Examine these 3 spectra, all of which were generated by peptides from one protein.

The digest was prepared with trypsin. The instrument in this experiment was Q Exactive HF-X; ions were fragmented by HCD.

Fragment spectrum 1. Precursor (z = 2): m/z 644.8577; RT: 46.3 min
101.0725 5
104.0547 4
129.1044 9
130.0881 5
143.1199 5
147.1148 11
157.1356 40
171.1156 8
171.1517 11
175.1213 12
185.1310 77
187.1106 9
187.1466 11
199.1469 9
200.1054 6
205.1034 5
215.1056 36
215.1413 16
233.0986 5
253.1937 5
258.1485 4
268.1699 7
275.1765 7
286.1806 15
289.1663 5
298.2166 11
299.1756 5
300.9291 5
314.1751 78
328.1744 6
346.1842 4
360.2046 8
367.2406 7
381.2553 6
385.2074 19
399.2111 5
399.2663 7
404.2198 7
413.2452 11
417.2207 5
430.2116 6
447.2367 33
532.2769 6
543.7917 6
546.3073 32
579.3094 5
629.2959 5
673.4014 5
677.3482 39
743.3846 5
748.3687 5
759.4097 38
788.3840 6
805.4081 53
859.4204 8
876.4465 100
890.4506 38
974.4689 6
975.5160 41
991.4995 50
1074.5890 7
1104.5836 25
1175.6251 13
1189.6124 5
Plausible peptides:
1. IALTMLNQEQK (0.99)
Peak labels:
101.0725 5 Imm-Q
104.0547 4 Imm-M
129.1044 9 y1-H2O
130.0881 5 y1-NH3
143.1199 5 ?
147.1148 11 y1
157.1356 40 a2
171.1156 8 ?
171.1517 11 ?
175.1213 12 ?
185.1310 77 b2
187.1106 9 ?
187.1466 11 ?
199.1469 9 ?
200.1054 6 ?
205.1034 5 ?
215.1056 36 ?
215.1413 16 ?
233.0986 5 ?
253.1937 5 ?
258.1485 4 y2-NH3
268.1699 7 ALT-H2O internal
275.1765 7 y2
286.1806 15 ALT internal
289.1663 5 ?
298.2166 11 b3
299.1756 5 ?
300.9291 5 ?
314.1751 78 ?
328.1744 6 LTM-H2O internal
346.1842 4 LTM internal
360.2046 8 ?
367.2406 7 ?
381.2553 6 b4-H2O
385.2074 19 ?
399.2111 5 ?
399.2663 7 b4
404.2198 7 y3
413.2452 11 ?
417.2207 5 ALTM internal
430.2116 6 ?
447.2367 33 ?
532.2769 6 y4
543.7917 6 y9-H2O 2+
546.3073 32 ?
579.3094 5 y10-H2O 2+
629.2959 5 y5-NH3
673.4014 5 ?
677.3482 39 ?
743.3846 5 ?
748.3687 5 ?
759.4097 38 y6
788.3840 6 ?
805.4081 53 ?
859.4204 8 ?
876.4465 100 ?
890.4506 38 y7
974.4689 6 y8-NH3
975.5160 41 ?
991.4995 50 y8
1074.5890 7 ?
1104.5836 25 y9
1175.6251 13 y10
1189.6124 5 ?
Probable co-eluting peptide: VDVVAQMVSANR, 2+, precursor 644.85. Ions: y1 175.12, b2 215.11, y2 289.17, b3 314.18, y3 360.20, b4 413.25, y4 447.24, y5 546.31, y6 677.35, b7 743.38, y7 805.41, y8 876.45, y9 975.52, y10 1074.59, y11 1189.61

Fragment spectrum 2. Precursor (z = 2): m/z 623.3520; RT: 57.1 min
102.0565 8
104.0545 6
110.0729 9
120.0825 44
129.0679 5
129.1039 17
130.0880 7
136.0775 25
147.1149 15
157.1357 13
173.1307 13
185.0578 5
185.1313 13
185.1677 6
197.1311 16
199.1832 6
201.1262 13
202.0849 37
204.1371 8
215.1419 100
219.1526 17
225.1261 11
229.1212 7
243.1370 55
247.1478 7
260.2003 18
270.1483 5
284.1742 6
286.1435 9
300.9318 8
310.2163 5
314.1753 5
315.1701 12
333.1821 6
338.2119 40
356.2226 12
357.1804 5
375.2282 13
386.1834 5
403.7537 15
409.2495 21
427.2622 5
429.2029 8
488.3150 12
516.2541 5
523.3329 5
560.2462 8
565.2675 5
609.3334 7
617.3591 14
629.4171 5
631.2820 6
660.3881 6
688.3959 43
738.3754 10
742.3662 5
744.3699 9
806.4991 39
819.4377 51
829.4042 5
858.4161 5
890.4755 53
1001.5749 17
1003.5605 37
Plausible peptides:
1. EILAMAELDLK (0.99)
Peak labels:
102.0565 8 a1
104.0545 6 Imm-M
110.0729 9 ?
120.0825 44 ?
129.0679 5 ?
129.1039 17 y1-H2O
130.0880 7 y1-NH3
136.0775 25 ?
147.1149 15 y1
157.1357 13 LA-CO internal
173.1307 13 ?
185.0578 5 ?
185.1313 13 LA internal
185.1677 6 ?
197.1311 16 ?
199.1832 6 ?
201.1262 13 LD-CO internal
202.0849 37 ?
204.1371 8 ?
215.1419 100 a2
219.1526 17 ?
225.1261 11 b2-H2O
229.1212 7 LD internal
243.1370 55 b2
247.1478 7 ?
260.2003 18 y2
270.1483 5 ?
284.1742 6 ?
286.1435 9 ?
300.9318 8 ?
310.2163 5 ?
314.1753 5 AEL internal
315.1701 12 ?
333.1821 6 ?
338.2119 40 b3-H2O
356.2226 12 b3
357.1804 5 ?
375.2282 13 y3
386.1834 5 ?
403.7537 15 ?
409.2495 21 b4-H2O
427.2622 5 b4
429.2029 8 AELD internal
488.3150 12 y4
516.2541 5 ?
523.3329 5 ?
560.2462 8 ?
565.2675 5 ?
609.3334 7 ?
617.3591 14 y5
629.4171 5 ?
631.2820 6 ?
660.3881 6 ?
688.3959 43 y6
738.3754 10 ?
742.3662 5 ?
744.3699 9 ?
806.4991 39 ?
819.4377 51 y7
829.4042 5 ?
858.4161 5 ?
890.4755 53 y8
1001.5749 17 ?
1003.5605 37 y9

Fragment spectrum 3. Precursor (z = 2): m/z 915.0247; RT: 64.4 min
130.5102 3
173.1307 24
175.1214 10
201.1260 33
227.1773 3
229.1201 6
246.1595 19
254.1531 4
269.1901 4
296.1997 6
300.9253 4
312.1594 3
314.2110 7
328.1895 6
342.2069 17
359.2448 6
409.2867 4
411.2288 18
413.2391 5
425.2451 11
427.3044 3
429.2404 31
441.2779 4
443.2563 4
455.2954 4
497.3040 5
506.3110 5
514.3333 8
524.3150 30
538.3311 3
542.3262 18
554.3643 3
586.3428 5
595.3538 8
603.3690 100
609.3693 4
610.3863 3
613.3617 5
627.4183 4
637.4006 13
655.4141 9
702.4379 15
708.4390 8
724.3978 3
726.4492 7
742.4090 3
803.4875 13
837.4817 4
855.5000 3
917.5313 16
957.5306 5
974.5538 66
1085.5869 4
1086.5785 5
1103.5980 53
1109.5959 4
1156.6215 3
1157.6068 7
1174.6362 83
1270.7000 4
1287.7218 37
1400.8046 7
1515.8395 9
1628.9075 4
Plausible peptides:
1. TVLDLLAEGNTVPFIAR (0.99)
Peak labels:
130.5102 3 ?
173.1307 24 a2
175.1214 10 y1
201.1260 33 b2
227.1773 3 LL internal
229.1201 6 LD internal
246.1595 19 y2
254.1531 4 ?
269.1901 4 ?
296.1997 6 b3-H2O
300.9253 4 ?
312.1594 3 ?
314.2110 7 b3
328.1895 6 VLD internal
342.2069 17 LDL internal
359.2448 6 y3
409.2867 4 ?
411.2288 18 b4-H2O
413.2391 5 ?
425.2451 11 ?
427.3044 3 ?
429.2404 31 b4
441.2779 4 VLDL internal
443.2563 4 ?
455.2954 4 LDLL internal
497.3040 5 ?
506.3110 5 y4
514.3333 8 a5
524.3150 30 b5-H2O
538.3311 3 ?
542.3262 18 b5
554.3643 3 ?
586.3428 5 y5-NH3
595.3538 8 ?
603.3690 100 y5
609.3693 4 ?
610.3863 3 ?
613.3617 5 ?
627.4183 4 a6
637.4006 13 b6-H2O
655.4141 9 b6
702.4379 15 y6
708.4390 8 b7-H2O
724.3978 3 ?
726.4492 7 b7
742.4090 3 ?
803.4875 13 y7
837.4817 4 b8-H2O
855.5000 3 b8
917.5313 16 y8
957.5306 5 y9-NH3
974.5538 66 y9
1085.5869 4 y10-H2O
1086.5785 5 y10-NH3
1103.5980 53 y10
1109.5959 4 b11-H2O
1156.6215 3 y11-H2O
1157.6068 7 y11-NH3
1174.6362 83 y11
1270.7000 4 y12-NH3
1287.7218 37 y12
1400.8046 7 y13
1515.8395 9 y14
1628.9075 4 y15

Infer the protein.
Tex family protein (RAK27_02240, A0AAW9K2F2, Carnobacterium maltaromaticum).

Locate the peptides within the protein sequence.
TVLDLLAEGNTVPFIAR (27-43), EILAMAELDLK (577-587), IALTMLNQEQK (717-727).

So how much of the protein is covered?
The peptides include 39 of the 727 residues of the protein (5%).